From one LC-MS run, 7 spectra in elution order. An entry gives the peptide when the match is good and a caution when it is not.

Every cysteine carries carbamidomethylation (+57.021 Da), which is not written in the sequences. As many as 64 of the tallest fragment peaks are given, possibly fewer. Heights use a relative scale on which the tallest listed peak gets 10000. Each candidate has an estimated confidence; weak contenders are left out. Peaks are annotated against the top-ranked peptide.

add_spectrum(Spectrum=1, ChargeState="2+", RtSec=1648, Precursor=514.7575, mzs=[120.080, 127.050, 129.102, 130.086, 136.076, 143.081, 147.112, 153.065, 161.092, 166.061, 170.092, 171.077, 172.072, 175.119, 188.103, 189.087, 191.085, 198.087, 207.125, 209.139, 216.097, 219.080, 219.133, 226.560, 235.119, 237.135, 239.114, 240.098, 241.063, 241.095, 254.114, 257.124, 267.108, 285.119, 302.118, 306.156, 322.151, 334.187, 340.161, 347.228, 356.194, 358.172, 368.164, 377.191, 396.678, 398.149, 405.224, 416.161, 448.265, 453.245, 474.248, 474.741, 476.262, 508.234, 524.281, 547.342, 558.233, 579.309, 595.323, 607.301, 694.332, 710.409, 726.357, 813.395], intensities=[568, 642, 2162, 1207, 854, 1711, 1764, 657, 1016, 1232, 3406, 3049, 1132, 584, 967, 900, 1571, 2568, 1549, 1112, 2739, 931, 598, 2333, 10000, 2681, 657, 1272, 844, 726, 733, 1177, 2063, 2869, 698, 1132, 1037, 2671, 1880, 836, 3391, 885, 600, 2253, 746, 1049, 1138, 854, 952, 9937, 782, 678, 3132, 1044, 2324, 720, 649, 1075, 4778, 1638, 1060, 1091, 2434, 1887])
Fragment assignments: 129.102 y1-H2O | 130.086 y1-NH3 | 136.076 Y immonium | 147.112 y1 | 172.072 b2 | 347.228 y3 | 547.342 y5 | 710.409 y6
Putative peptide: GNM[+15.9949]YTVTVK - probable, 85%
Modifications: oxidation on M3
Theoretical neutral mass: 1027.5008 Da
Error: -0.4 ppm
Order taken from the database: G1-N2, T5-V6, T7-V8

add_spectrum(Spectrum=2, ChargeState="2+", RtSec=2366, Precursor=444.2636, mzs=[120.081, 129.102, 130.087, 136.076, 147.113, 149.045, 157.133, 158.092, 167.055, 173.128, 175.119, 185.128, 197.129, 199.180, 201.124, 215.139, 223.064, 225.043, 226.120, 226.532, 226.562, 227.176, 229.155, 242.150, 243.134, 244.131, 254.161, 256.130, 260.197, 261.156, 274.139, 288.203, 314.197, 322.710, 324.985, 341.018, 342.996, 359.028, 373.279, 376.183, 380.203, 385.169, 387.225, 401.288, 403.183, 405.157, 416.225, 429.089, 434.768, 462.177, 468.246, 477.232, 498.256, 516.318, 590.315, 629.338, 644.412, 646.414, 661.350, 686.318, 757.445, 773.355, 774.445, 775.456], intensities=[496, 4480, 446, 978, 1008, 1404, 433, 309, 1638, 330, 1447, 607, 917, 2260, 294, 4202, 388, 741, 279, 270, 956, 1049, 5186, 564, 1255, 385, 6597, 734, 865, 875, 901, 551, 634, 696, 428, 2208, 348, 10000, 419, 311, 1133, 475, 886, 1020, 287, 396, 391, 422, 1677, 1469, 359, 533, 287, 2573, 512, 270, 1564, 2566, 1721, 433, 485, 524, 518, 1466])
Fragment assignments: 129.102 y1-H2O | 130.087 y1-NH3 | 147.113 y1 | 199.180 a2 | 227.176 b2 | 244.131 y2-NH3 | 261.156 y2 | 376.183 y3 | 477.232 y4 | 590.315 y5 | 661.350 y6
Putative peptide: ILALTDNK - probable, 90%
Modifications: none
Theoretical neutral mass: 886.5124 Da
Error: +0.3 ppm
Order taken from the database: none

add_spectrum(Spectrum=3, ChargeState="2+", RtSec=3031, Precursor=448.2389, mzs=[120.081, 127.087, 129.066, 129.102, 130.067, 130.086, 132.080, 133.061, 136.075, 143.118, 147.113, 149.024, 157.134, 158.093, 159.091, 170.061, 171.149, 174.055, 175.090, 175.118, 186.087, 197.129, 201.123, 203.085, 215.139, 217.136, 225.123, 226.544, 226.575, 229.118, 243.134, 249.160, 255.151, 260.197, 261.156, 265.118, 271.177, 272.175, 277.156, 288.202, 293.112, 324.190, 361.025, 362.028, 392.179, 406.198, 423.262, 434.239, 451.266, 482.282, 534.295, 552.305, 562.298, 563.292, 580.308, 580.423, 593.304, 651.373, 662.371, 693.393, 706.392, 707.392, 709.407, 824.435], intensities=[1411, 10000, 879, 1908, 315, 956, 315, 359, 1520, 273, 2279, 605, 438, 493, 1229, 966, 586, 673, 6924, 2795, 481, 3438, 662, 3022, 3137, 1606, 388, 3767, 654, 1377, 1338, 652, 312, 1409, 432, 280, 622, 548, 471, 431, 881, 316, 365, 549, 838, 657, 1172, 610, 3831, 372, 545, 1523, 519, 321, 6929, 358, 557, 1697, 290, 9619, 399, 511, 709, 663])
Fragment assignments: 136.075 Y immonium | 158.093 y1-NH3 | 175.090 a2 | 175.118 y1 | 203.085 b2 | 215.139 internal-IE-CO | 225.123 internal-IE-H2O | 243.134 internal-IE | 249.160 internal-YI-CO | 265.118 internal-EY-CO | 271.177 y2-NH3 | 277.156 internal-YI | 288.202 y2 | 293.112 internal-EY | 406.198 internal-IEY | 434.239 y3-NH3 | 451.266 y3 | 562.298 y4-H2O | 580.308 y4 | 693.393 y5 | 824.435 y6
Putative peptide: AMIEYIR - confident, 99%
Modifications: none
Theoretical neutral mass: 894.4633 Da
Error: -0.1 ppm
Order taken from the database: none

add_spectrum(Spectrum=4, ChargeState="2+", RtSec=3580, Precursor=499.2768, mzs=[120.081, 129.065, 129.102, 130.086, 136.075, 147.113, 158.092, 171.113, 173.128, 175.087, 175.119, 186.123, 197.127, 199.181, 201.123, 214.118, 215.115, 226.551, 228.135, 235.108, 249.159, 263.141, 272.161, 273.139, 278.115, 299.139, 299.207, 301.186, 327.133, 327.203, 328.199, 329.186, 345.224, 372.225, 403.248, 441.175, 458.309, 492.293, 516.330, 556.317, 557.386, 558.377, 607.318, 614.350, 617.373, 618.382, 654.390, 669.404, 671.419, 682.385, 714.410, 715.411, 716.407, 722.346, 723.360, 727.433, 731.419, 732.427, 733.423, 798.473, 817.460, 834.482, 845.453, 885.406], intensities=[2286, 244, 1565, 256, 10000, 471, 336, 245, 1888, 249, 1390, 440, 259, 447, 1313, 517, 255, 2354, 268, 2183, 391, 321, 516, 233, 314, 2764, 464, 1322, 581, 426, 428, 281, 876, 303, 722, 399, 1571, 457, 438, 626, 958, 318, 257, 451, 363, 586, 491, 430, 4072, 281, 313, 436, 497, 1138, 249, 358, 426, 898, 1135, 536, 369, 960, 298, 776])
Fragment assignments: 136.075 Y immonium | 158.092 y1-NH3 | 171.113 internal-LG | 175.119 y1 | 186.123 internal-NV-CO | 214.118 internal-NV | 215.115 y2-NH3 | 278.115 internal-YN | 299.139 a2 | 327.133 b2 | 327.203 internal-NVI | 328.199 y3-NH3 | 345.224 y3 | 441.175 b3 | 458.309 y4 | 654.390 y6-NH3 | 671.419 y6 | 817.460 y7-NH3 | 834.482 y7
Putative peptide: YYNVILGR - confident, 99%
Modifications: none
Theoretical neutral mass: 996.5393 Da
Error: -0.2 ppm
Order taken from the database: L6-G7

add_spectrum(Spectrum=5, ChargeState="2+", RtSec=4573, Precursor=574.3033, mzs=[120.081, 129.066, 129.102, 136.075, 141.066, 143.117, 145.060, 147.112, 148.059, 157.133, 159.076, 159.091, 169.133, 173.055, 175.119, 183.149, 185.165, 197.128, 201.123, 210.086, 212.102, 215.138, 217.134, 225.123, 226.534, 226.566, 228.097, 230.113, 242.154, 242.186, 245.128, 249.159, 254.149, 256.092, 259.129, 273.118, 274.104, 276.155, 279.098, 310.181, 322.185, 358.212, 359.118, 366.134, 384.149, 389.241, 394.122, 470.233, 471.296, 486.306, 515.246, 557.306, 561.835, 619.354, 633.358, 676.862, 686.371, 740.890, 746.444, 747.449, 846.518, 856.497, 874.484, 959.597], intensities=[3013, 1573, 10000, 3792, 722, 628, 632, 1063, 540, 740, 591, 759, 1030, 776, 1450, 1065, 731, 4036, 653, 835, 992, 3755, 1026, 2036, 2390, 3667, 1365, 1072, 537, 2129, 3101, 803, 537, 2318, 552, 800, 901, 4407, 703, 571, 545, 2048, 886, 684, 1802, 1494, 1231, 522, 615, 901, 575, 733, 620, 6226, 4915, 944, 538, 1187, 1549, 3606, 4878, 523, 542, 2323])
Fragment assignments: 120.081 F immonium | 145.060 a2 | 148.059 y1 | 173.055 b2 | 256.092 b3-H2O | 259.129 y2-NH3 | 274.104 b3 | 276.155 y2 | 358.212 internal-LPF | 384.149 b4-H2O | 389.241 y3 | 471.296 internal-LPFL | 486.306 internal-PFLK | 515.246 b5 | 633.358 y5 | 746.444 y6 | 856.497 y7-H2O
Putative peptide: DGTQLPFLKE - confident, 99%
Modifications: none
Theoretical neutral mass: 1146.5921 Da
Error: -0.0 ppm
Order taken from the database: D1-G2, P6-F7

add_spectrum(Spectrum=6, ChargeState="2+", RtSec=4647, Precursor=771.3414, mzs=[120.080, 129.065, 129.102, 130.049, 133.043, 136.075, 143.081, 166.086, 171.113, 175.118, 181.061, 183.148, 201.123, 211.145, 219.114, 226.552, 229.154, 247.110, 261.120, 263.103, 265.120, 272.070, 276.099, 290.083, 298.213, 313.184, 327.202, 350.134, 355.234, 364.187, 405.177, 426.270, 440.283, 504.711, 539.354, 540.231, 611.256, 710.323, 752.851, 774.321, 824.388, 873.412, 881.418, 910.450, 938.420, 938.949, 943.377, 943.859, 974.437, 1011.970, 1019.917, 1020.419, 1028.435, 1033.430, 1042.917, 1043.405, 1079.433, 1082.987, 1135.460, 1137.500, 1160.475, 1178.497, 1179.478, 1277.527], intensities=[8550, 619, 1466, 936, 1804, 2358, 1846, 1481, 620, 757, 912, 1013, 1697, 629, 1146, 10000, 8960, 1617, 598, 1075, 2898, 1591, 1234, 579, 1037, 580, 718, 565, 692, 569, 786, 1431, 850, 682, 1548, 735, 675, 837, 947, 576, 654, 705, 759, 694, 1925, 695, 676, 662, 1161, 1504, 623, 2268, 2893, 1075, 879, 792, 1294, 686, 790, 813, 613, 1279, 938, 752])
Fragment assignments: 120.080 F immonium | 136.075 Y immonium | 143.081 b2 | 201.123 y2-CH4SO | 247.110 y2-H2O | 265.120 y2 | 350.134 internal-DYA | 364.187 y3 | 405.177 b4 | 974.437 y9 | 1079.433 b10 | 1137.500 y10 | 1160.475 b11-H2O | 1178.497 b11
Putative peptide: AAFDYAMDHGVVM[+15.9949]V - likely, 80%

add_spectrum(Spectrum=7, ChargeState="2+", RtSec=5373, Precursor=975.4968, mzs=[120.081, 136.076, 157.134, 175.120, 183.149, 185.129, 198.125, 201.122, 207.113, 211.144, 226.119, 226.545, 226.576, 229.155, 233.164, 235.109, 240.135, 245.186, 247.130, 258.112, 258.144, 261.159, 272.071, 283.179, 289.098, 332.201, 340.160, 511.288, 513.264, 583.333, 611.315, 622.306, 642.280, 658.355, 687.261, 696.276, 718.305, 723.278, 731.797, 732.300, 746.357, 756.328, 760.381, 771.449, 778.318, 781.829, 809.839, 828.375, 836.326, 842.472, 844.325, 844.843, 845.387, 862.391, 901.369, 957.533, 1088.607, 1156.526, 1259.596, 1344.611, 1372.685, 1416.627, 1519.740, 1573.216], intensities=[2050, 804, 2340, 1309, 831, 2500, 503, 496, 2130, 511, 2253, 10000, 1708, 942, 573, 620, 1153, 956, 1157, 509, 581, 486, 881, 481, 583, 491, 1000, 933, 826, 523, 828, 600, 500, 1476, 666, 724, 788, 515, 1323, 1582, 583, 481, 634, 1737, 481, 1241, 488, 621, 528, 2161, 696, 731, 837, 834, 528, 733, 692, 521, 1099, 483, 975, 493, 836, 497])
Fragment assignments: 120.081 F immonium | 136.076 Y immonium | 157.134 a2 | 185.129 b2 | 247.130 y2 | 283.179 internal-PGK | 332.201 internal-FIA | 511.288 internal-PGKDI | 513.264 b5 | 658.355 internal-PGKDIF | 760.381 b14++ | 862.391 b8 | 1088.607 y10 | 1259.596 b12 | 1372.685 b13 | 1519.740 b14
Putative peptide: AIEQAGYEPGKDIFIALD - likely, 75%

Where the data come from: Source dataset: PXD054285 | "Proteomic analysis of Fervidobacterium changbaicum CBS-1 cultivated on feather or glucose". The biological material was derived from Fervidobacterium changbaicum. The sample: strain: CBS-1; genome: CP026721. Cleaved with trypsin. Acquired on Orbitrap Exploris 480.